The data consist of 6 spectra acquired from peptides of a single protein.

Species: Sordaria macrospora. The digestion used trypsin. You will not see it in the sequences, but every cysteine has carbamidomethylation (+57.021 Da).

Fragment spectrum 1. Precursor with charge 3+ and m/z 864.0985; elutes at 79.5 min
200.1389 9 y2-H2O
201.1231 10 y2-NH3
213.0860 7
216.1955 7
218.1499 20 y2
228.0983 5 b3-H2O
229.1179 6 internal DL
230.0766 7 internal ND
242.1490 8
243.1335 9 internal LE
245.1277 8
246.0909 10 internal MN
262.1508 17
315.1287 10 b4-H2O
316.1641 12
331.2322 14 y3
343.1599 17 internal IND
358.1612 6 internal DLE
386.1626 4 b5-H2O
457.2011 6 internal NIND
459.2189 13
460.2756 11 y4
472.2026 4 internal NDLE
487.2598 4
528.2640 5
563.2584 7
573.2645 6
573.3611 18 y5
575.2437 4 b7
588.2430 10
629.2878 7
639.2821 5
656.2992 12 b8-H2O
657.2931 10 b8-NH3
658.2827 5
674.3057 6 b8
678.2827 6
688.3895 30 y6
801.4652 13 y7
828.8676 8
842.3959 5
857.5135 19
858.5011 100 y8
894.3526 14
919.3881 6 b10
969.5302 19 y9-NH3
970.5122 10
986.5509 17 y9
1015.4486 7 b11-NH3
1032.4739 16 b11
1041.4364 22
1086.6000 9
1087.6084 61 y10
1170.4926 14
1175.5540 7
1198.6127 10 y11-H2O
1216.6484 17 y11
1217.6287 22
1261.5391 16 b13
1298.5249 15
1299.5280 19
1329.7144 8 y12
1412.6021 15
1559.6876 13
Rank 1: ASSSANGVMNINDLETQGIDLQ[+0.9840]IAK
Probability correct: 0.99

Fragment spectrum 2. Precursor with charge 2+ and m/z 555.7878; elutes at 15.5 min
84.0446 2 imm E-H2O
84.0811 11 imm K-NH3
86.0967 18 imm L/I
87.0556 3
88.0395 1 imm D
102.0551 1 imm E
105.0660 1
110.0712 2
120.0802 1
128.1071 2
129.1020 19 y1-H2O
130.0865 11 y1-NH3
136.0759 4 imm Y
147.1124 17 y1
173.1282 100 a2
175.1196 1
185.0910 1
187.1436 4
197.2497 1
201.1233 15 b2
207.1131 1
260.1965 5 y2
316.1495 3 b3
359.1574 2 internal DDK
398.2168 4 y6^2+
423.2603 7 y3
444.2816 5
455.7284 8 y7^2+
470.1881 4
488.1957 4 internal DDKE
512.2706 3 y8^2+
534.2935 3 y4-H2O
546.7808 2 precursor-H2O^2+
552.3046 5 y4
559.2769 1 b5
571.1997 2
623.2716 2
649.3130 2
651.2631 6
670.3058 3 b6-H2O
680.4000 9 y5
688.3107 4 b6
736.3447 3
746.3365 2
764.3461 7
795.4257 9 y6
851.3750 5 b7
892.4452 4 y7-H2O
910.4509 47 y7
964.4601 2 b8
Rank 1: SIDDKEYLK
Probability correct: 0.99

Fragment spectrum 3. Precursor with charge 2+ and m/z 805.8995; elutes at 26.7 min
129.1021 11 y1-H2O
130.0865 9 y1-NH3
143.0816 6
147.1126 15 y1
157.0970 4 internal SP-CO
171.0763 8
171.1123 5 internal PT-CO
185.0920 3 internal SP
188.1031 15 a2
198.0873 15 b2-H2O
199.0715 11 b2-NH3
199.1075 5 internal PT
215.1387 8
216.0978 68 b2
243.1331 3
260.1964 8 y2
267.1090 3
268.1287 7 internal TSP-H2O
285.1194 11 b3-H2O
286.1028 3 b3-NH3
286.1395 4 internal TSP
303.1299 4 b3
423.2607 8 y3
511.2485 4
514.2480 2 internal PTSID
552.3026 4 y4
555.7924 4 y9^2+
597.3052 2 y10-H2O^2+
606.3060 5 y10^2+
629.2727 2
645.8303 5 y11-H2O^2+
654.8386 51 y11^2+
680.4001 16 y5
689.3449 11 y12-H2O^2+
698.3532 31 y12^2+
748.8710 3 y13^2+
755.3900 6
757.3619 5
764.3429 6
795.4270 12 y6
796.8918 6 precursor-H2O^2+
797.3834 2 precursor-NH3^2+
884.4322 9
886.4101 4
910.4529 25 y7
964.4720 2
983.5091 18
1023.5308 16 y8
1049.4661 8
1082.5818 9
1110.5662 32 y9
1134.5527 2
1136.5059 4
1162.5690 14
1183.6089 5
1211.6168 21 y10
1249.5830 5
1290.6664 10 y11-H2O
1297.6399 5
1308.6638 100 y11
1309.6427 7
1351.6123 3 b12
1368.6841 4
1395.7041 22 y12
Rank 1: NTSPTSIDDKEYLK
Probability correct: 0.99

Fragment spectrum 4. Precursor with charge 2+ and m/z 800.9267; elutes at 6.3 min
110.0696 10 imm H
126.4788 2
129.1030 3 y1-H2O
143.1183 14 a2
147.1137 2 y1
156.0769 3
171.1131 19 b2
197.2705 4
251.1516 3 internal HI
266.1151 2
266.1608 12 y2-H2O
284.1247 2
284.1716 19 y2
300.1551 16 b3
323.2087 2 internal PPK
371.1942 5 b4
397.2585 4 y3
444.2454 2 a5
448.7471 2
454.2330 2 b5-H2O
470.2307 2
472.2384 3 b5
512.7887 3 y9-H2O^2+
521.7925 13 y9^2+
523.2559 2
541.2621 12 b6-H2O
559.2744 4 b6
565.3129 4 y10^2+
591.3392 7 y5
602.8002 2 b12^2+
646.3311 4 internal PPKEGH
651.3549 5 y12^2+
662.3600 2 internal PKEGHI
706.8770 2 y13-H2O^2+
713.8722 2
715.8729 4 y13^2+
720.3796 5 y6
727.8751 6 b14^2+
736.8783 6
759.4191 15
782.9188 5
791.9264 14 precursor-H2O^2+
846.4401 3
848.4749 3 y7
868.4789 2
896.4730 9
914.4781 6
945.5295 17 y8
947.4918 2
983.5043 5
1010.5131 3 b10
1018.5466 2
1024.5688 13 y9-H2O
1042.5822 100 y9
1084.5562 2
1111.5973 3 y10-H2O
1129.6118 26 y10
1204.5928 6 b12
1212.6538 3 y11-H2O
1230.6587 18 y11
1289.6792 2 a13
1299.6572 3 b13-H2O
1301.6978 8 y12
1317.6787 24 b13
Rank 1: GLEATSPPKEGHIHK
Probability correct: 0.99

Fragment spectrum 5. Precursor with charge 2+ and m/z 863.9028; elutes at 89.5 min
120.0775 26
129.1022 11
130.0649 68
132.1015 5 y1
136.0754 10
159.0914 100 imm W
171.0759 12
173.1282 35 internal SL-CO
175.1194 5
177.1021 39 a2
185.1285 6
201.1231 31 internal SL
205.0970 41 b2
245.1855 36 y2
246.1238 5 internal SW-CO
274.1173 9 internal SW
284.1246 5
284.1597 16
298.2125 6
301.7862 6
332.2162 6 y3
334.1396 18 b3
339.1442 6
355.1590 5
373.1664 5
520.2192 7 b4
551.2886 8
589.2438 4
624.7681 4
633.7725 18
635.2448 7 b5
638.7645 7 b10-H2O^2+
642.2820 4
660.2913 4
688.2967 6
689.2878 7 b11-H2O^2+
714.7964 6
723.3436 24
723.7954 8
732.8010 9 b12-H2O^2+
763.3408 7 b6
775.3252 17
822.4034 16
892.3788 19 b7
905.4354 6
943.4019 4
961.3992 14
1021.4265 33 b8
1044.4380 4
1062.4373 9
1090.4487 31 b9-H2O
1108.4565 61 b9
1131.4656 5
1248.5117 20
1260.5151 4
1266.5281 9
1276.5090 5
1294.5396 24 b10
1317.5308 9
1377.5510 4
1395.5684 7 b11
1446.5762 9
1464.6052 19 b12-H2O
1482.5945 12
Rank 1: GFEWDKEESWTSLI
Probability correct: 0.99

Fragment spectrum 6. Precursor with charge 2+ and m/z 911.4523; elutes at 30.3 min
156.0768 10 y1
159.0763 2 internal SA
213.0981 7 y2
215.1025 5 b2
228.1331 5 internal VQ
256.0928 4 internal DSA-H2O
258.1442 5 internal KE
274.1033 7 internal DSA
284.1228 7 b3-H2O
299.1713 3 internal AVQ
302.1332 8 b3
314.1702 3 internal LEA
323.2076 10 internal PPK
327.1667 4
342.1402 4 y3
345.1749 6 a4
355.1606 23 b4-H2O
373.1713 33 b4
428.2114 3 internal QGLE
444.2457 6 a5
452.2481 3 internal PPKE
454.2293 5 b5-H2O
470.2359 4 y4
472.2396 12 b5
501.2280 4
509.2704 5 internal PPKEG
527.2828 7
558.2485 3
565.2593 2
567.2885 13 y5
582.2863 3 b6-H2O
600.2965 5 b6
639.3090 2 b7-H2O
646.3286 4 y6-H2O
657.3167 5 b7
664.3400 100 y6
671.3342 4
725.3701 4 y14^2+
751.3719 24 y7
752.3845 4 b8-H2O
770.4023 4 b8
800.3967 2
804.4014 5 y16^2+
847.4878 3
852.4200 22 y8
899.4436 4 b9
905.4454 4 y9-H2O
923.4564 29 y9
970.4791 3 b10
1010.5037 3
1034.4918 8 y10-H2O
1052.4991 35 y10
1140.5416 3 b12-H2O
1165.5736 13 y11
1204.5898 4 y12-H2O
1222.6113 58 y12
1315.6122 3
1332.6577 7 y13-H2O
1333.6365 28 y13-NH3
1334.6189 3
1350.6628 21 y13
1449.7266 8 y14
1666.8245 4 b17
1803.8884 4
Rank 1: VDSAVQGLEATSPPKEGH
Probability correct: 0.99

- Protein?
  Uncharacterized protein (SMACR_00711, A0A8S8ZSX0).

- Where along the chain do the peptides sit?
  VDSAVQGLEATSPPKEGH (9-26), GLEATSPPKEGHIHK (15-29), ASSSANGVMNINDLETQGIDLQIAK (33-57), NTSPTSIDDKEYLK (67-80), SIDDKEYLK (72-80), GFEWDKEESWTSLI (137-150).

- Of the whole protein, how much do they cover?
  They account for 74 of the protein's 181 residues (41%).